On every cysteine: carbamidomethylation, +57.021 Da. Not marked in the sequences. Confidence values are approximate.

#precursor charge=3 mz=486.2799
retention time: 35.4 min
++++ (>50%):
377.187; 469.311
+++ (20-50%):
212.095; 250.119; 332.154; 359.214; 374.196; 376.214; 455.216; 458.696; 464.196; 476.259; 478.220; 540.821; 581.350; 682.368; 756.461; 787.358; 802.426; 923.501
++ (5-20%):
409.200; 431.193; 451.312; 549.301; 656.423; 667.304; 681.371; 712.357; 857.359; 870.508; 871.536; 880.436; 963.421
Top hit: NYVPINTSVPPKK (prob. 0.90)
PTMs: none | Calculated monoisotopic mass: 1455.8086 Da | Cleavages seen: 4 of 12 | From protein: Peptidoglycan hydrolase (Fjoh_1913, A5FIM2) | Measured neutral mass: 1455.818 Da | Stretches of unproven order: N1-V3, P4-I5, T7-V9, P10-K13
Explained peaks: {"a2": 250.119, "b3": 377.187, "y4": 469.311, "y10(2+)": 540.821, "y11-18(2+)": 581.350, "y7": 756.461, "y8": 870.508}

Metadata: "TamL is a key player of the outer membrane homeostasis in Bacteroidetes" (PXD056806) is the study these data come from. Sampled organism(s): Flavobacterium johnsoniae. Sample conditions: medium: CYE medium. Proteolysis: trypsin. MS/MS acquired on timsTOF Pro.